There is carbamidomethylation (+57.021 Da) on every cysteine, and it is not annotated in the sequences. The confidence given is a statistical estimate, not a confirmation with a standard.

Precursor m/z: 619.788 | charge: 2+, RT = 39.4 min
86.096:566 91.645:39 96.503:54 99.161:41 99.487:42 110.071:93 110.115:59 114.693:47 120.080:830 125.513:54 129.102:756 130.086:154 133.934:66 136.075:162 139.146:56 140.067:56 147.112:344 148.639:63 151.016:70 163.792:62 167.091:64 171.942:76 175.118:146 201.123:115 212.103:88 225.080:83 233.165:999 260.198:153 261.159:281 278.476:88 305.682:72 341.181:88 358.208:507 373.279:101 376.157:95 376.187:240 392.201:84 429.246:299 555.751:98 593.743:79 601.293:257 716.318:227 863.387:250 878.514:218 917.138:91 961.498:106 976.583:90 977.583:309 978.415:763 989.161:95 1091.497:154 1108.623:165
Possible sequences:
* FLDFDGDAPNK	0.99
PTMs: none | Chemical formula: C56H79N13O19 | Calculated monoisotopic mass: 1237.5615 Da | Share of listed intensity explained: 67% | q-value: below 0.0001 | Species: Prevotella intermedia | Measured neutral mass: 1237.561 Da | Order taken from the database: G6-D7
Annotation: immonium L/I = 86.096; immonium F = 120.080; y1-H2O = 129.102; y1-NH3 = 130.086; y1 = 147.112; internal PN = 212.103; a2 = 233.165; b2 = 261.159; y3-NH3 = 341.181; y3 = 358.208; b3 = 376.187; y4 = 429.246; y6 = 601.293; y7 = 716.318; y8 = 863.387; b9 = 978.415; y10 = 1091.497

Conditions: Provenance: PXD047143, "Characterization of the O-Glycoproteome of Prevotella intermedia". The sample was taken from Prevotella intermedia ATCC 25611 = DSM 20706. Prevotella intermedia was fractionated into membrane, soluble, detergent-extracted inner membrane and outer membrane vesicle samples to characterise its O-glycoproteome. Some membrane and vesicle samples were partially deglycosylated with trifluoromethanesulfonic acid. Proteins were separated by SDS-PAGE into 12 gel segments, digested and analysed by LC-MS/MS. Recorded for this sample: strain: ATCC 25611. Digestion: trypsin. These spectra were measured on Orbitrap Fusion Lumos.